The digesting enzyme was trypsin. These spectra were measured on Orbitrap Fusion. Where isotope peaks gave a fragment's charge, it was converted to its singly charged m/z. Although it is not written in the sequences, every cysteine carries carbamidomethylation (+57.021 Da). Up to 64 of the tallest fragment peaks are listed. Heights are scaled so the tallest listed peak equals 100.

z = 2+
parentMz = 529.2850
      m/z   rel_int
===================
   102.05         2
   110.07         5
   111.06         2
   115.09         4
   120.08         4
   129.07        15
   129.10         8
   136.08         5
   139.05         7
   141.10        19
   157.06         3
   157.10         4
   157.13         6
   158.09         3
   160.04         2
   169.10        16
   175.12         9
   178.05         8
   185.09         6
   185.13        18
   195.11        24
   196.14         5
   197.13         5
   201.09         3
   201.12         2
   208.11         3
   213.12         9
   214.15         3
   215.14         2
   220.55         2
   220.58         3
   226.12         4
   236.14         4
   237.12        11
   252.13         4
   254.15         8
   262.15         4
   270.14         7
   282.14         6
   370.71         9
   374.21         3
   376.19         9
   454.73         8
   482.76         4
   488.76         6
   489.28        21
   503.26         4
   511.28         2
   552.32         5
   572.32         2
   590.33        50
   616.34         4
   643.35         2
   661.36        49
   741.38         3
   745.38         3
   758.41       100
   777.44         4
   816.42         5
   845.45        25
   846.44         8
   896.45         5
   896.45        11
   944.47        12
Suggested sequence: QLAELEAQR (high)
PTMs: none
Elemental formula: C44H76N14O16
Mass error: -0.9 ppm
Share of listed intensity explained: 7%
Fragment ions: y1 = 175.12, y3 = 374.21, y4 = 503.26, y4^2 = 252.13, y5 = 616.34, y6 = 745.38, y7 = 816.42, y1-17 = 158.09, a2 = 214.15, imm. E = 102.05